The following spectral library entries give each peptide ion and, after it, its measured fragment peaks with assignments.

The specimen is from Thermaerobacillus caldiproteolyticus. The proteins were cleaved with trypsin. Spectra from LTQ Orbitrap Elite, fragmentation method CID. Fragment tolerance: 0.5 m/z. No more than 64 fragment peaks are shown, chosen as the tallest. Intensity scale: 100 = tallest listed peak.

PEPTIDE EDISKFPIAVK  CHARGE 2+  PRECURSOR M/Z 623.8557
[615.1,100] precursor-H2O(2+)
[889.6,28] y8
[748.5,24]
[502.1,23] y9(2+)
[674.5,19] y6
[749.4,19]
[1033.6,15]
[1021.6,14]
[759.5,14]
[527.4,12] y5
[497.3,12]
[760.5,12]
[1032.7,12]
[888.5,11]
[922.5,11]
[890.6,11] y8 M+1
[517.3,9]
[606.5,8]
[614.1,8]
[1081.5,8]
[802.6,7] y7
[516.4,7]
[675.5,7] y6 M+1
[750.5,7]
[469.3,6]
[702.4,6] b6-H2O
[616.3,6]
[403.2,5]
[982.4,5]
[559.4,5]
[528.3,5] y5 M+1
[605.6,5]
[1082.6,5]
[1034.6,5]
[329.2,5]
[807.4,4]
[511.3,4]
[486.3,4]
[498.4,4]
[1100.6,4]
[1002.7,4] y9
[720.5,4] b6
[445.3,4]
[803.6,4] y7 M+1
[227.1,4] b2-H2O
[573.5,4] b5
[357.2,3]
[1101.7,3]
[647.4,3]
[216.1,3]
[1001.6,3] b9
[761.5,3]
[930.6,3] b8
[983.6,3]
[199.3,3]
[984.6,3]
[470.4,3]
[384.3,3]
[427.2,3] b4-H2O
[245.0,3] b2
[304.1,3]
[244.1,3]
[656.4,3]
[541.3,3]
Estimated confidence: high

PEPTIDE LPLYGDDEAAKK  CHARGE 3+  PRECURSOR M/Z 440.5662
[604.0,100] y11(2+)
[403.0,94] y11(3+)
[555.5,61] y10(2+)
[431.7,51]
[244.1,42] b4(2+)
[620.3,38]
[638.4,28]
[331.1,16] y6(2+)
[498.9,16] y9(2+)
[587.3,16] b11(2+)
[423.2,14]
[594.5,14]
[422.3,13]
[430.8,13]
[507.2,13]
[696.3,12]
[700.4,11]
[424.3,11]
[417.1,10] y4 or y8(2+)
[525.2,10]
[226.1,10]
[390.5,10]
[418.5,9]
[632.3,9]
[211.2,8] b2
[412.1,7]
[183.1,7]
[411.0,7]
[182.1,7]
[458.3,7]
[292.0,6]
[264.5,6]
[661.3,6] y6
[175.0,6]
[659.3,6] b6
[147.1,5] y1
[547.2,5]
[341.2,5]
[294.1,5]
[397.3,5]
[774.4,5] b7
[209.1,5]
[154.0,5]
[409.2,4]
[322.4,4]
[366.1,4]
[129.1,4]
[327.0,4]
[374.4,4]
[556.4,4]
[295.2,4]
[219.1,4]
[618.3,4]
[588.5,4]
[396.1,4]
[610.2,4]
[346.2,4] y3
[639.4,4]
[604.9,4]
[245.1,4]
[546.3,4]
[213.0,4]
[747.3,4]
[417.8,4]
Estimated confidence: high

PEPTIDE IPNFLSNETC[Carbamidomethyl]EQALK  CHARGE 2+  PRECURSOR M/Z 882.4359
[1179.6,100] y10
[826.1,82] y14(2+)
[1180.6,46] y10 M+1
[849.5,38] y7
[1292.7,35] y11
[1092.6,30] y9
[1293.7,22] y11 M+1
[472.3,19] b4
[753.1,18]
[978.5,15] y8
[359.1,15]
[1439.7,14] y12
[873.9,14]
[817.6,14]
[850.5,13] y7 M+1
[748.4,13] y6
[585.4,12] b5
[1553.8,12] y13
[864.7,11]
[444.4,11] a4
[1554.8,9] y13 M+1
[459.3,9] y4
[1093.6,8] y9 M+1
[1440.8,7] y12 M+1
[1305.6,7] b11
[816.9,7]
[427.4,7]
[1617.8,7] b14
[915.5,6] b8
[787.3,6]
[557.5,6] a5
[865.5,6]
[1162.6,6] y10-NH3
[1505.9,6]
[455.2,5] b4-NH3
[588.3,5] y5
[1433.6,5] b12
[979.7,5] y8 M+1
[541.3,5]
[1504.8,5] b13
[331.4,5] y3
[654.3,5] b6-H2O
[999.6,4] b9-NH3
[1161.6,4] y10-H2O
[749.4,4] y6 M+1
[827.2,4]
[851.5,4]
[1016.6,4] b9
[960.5,4] y8-H2O
[1619.0,4]
[1146.7,4]
[769.4,4] b7-NH3
[802.4,4]
[808.7,4]
[473.3,4] b4 M+1
[1600.8,4] b14-NH3
[860.0,4]
[898.7,3]
[1275.7,3]
[672.6,3]
[998.6,3] b9-H2O
[568.3,3] b5-NH3
[1537.0,3]
[445.3,3]
Estimated confidence: high

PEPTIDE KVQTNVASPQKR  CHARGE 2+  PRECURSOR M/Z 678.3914
[615.3,100] y5
[614.3,96] y11(2+)
[669.8,59]
[686.4,50] y6
[1000.5,27] y9
[528.3,27] y4
[556.2,26]
[661.2,26]
[543.0,24]
[785.4,21] y7
[660.3,21]
[899.5,21] y8
[687.4,17] y6 M+1
[662.2,16]
[564.8,16] y10(2+)
[1128.6,14] y10
[542.0,14]
[616.3,13] y5 M+1
[828.4,12] b8
[547.4,12]
[653.3,10] b6-NH3
[1001.5,10] y9 M+1
[1181.6,10] b11
[900.5,10] y8 M+1
[786.4,9] y7 M+1
[527.0,8]
[436.2,8]
[526.0,7]
[741.4,7] b7
[1227.8,6]
[659.3,6]
[1129.7,6] y10 M+1
[605.4,6]
[529.3,6] y4 M+1
[426.1,6]
[588.3,5]
[619.7,5]
[642.3,5]
[554.2,5] b5-NH3
[613.3,5]
[1182.8,5] b11 M+1
[544.0,5]
[625.5,5]
[555.5,5]
[668.9,5]
[648.9,5]
[668.2,4]
[565.4,4]
[652.3,4] b6-H2O
[598.2,4] y5-NH3
[372.1,4]
[261.2,4]
[656.5,4]
[1111.5,4] y10-NH3
[501.1,4]
[627.4,4]
[647.8,4]
[516.1,4]
[556.9,4]
[504.2,4]
[492.1,4]
[663.6,4]
[536.3,4]
[534.1,4]
Estimated confidence: high